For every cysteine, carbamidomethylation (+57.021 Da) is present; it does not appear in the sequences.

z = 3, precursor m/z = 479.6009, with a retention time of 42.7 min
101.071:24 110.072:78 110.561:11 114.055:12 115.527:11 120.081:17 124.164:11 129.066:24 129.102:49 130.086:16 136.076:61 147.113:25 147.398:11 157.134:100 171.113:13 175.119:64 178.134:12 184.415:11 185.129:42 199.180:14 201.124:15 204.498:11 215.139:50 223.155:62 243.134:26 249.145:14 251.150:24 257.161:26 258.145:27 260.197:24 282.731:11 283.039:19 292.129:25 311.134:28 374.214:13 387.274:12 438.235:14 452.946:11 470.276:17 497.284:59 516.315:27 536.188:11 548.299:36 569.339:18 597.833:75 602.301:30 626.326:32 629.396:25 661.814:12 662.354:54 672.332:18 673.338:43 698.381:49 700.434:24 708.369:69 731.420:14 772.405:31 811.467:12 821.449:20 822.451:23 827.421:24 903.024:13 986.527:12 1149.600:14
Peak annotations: 175.119 is y1 +R | 497.284 is y4 +PPQ | 249.145 is y4^2 | 626.326 is y5 +E | 548.299 is y9^2 | 597.833 is y10^2 +V | 662.354 is y11^2 +E | 243.134 is b2 +LE | 811.467 is b7 | 215.139 is a2 | 101.071 is Q immonium
Potential peptides:
* LEVVRVDEPPQR	99%
Modifications: none
Formula: C62H105N19O20
Monoisotopic mass: 1435.7783 Da
Precursor mass error: +1.8 ppm
Matched intensity: 25%
Backbone bonds with an ion: 6 of 11
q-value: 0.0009
Measured neutral mass: 1435.781 Da
Residues whose order the peaks leave open: V4-D7, P9-Q11

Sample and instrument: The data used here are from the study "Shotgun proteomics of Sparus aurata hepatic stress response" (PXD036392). The sample was sourced from Sparus aurata. Sample details: material: liver; trial: overcrowding; time: 54 days. Proteolytic enzyme: trypsin. Acquisition instrument: Q Exactive.